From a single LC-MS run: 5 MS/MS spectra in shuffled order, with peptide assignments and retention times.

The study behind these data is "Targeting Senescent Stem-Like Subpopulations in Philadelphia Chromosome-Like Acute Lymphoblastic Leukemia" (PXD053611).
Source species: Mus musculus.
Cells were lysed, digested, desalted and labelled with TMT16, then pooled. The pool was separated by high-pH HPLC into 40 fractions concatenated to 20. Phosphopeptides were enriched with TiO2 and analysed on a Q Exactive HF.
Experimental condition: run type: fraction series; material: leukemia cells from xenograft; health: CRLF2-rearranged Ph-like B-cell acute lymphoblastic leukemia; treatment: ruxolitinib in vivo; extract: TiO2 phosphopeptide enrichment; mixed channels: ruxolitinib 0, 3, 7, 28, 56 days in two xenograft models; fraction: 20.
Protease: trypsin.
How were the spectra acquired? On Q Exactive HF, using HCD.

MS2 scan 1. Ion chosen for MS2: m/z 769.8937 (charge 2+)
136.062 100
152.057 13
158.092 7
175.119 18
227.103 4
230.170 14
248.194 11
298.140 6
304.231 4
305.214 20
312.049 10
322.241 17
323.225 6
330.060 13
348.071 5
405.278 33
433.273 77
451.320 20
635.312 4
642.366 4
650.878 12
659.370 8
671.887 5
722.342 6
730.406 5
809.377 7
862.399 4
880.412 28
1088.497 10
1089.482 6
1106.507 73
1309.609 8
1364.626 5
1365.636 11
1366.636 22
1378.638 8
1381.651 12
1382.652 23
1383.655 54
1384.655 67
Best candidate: (tmtpro)-QPEASSSSQASR (confidence 0.99)
Fragment ions:
y1-17	158.092
y1	175.119
internal-PEA	298.140
tag ion	305.214
a1	405.278
b1	433.273
y6	635.312
b3	659.370
y7	722.342
b4	730.406
y8	809.377
y9-18	862.399
y9	880.412
y11-18	1088.497
y11-17	1089.482
y11	1106.507
tR = 13.9 min

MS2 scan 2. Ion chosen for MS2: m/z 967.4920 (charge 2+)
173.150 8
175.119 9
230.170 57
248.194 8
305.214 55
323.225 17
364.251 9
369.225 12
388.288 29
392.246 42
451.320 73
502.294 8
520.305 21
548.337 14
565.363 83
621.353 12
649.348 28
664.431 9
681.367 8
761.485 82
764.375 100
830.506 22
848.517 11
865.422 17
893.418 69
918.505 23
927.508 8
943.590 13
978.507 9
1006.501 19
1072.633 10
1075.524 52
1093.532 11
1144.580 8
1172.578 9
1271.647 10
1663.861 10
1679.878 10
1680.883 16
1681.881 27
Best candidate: (tmtpro)-SQEDEIS(ph)PVNK(tmtpro) (confidence 0.99)
Fragment ions:
tag ion	305.214
a1	364.251
b1	392.246
y1	451.320
b2-18	502.294
b2	520.305
y2-17	548.337
y2	565.363
a3	621.353
b3	649.348
y3	664.431
y4	761.485
b4	764.375
y5-98	830.506
a5	865.422
b5	893.418
precursor-98(2+)	918.505
y6-98	943.590
a6	978.507
b6	1006.501
y7-98	1072.633
b7-98	1075.524
b8-98	1172.578
b9-98	1271.647
tR = 44.2 min

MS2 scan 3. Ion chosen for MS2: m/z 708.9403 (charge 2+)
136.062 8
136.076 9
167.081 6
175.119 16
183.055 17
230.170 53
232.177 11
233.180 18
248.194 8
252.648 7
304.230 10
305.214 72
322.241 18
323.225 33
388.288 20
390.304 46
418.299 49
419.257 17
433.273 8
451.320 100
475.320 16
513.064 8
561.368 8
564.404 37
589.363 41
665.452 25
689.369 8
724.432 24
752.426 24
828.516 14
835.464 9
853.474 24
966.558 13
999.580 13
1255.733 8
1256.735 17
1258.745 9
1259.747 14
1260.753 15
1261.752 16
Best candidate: (tmtpro)-LGNYTLK(tmtpro) (confidence 0.99)
Fragment ions:
immonium Y	136.076
tag ion	305.214
a1	390.304
b1	418.299
y1	451.320
b2	475.320
a3	561.368
y2	564.404
b3	589.363
y3	665.452
a4	724.432
b4	752.426
y4	828.516
b5-18	835.464
b5	853.474
b6	966.558
y6	999.580
tR = 76.5 min

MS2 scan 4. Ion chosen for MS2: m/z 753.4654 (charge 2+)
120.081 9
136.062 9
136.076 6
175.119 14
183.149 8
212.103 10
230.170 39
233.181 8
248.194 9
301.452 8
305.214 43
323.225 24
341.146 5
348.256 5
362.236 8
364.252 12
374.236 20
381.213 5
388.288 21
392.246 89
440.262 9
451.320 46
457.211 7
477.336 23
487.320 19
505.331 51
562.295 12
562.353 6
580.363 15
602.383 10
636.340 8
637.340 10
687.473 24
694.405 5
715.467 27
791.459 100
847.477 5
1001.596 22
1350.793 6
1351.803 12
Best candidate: (tmtpro)-SLPLPNEK(tmtpro) (confidence 0.99)
Fragment ions:
internal-PN	212.103
tag ion	305.214
internal-PNE	341.146
a1	364.252
b1	392.246
y1	451.320
a2	477.336
b2-18	487.320
b2	505.331
y2-18	562.353
y2	580.363
b3	602.383
a4	687.473
y3	694.405
b4	715.467
y4	791.459
y6	1001.596
tR = 73.1 min

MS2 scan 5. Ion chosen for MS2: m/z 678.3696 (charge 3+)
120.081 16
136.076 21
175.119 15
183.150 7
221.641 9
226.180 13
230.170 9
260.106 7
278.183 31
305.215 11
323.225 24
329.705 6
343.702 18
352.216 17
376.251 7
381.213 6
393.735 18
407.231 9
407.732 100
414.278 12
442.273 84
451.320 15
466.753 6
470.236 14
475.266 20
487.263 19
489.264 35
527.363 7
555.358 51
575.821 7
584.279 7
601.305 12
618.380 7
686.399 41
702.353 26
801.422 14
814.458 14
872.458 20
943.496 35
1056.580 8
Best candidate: (tmtpro)-HIMQYIAAVTNPSQR (confidence 0.99)
Fragment ions:
immonium Y	136.076
y1	175.119
b1(2+)	221.641
internal-MQ	260.106
b2(2+)	278.183
tag ion	305.215
b3(2+)	343.702
b4(2+)	407.732
a1	414.278
b1	442.273
y4-17	470.236
y4	487.263
b5(2+)	489.264
a2	527.363
b2	555.358
y5-17	584.279
y5	601.305
b3	686.399
y6	702.353
y7	801.422
b4	814.458
y8	872.458
y9	943.496
y10	1056.580
tR = 105.0 min